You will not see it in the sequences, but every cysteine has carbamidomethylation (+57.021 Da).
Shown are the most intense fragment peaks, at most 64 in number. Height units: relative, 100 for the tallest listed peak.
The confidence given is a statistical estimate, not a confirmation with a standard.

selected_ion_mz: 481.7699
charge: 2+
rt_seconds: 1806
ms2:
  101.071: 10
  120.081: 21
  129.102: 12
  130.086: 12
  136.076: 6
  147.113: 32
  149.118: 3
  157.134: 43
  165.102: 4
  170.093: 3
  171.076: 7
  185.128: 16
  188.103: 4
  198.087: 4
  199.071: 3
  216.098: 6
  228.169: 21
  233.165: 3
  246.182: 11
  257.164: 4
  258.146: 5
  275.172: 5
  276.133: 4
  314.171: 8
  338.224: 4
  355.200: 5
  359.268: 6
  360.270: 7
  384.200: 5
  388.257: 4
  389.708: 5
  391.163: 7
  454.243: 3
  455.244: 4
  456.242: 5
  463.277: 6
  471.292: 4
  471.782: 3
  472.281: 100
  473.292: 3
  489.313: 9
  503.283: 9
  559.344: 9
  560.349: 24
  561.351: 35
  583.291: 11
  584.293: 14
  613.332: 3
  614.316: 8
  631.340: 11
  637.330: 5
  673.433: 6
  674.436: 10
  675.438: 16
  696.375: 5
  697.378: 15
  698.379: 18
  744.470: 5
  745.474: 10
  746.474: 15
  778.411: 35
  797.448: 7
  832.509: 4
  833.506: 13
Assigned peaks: 147.113 (y1 +K) | 275.172 (y2 +Q) | 388.257 (y3 +L) | 503.283 (y4 +D) | 631.340 (y5 +Q) | 778.411 (y6 +F) | 389.708 (y6++) | 185.128 (b2 +AL) | 129.102 (y1-H2O) | 130.086 (y1-NH3) | 258.146 (y2-NH3) | 613.332 (y5-H2O) | 614.316 (y5-NH3) | 157.134 (a2) | 391.163 (internal FQD) | 101.071 (imm. Q) | 120.081 (imm. F)
Candidates:
* ALFQDLQK	99%
PTMs: none
Precursor error: +2.0 ppm
Bond coverage: 6 of 7
Measured neutral mass: 961.525 Da

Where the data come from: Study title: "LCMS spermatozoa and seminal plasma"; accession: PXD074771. The analysed material came from Equus caballus. Experimental condition: material: seminal plasma. Protease for the digest: trypsin. The spectra come from Q Exactive HF, and fragmentation was by HCD.